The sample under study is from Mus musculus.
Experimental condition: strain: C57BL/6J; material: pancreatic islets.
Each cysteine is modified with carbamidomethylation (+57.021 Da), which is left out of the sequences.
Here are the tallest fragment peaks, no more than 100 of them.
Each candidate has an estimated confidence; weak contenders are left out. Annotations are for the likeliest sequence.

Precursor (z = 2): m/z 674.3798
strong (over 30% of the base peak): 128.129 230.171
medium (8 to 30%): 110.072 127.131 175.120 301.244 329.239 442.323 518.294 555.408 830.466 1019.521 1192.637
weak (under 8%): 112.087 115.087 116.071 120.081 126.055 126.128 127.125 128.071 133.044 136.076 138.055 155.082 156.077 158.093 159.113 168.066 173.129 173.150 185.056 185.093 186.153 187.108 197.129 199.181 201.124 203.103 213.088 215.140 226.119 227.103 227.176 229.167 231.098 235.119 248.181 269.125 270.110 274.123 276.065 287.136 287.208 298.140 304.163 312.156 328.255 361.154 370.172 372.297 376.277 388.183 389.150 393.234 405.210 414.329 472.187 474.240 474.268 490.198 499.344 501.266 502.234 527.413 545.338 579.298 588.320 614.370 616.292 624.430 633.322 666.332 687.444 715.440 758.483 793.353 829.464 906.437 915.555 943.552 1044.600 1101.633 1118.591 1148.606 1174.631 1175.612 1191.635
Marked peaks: none
Peptide call: none found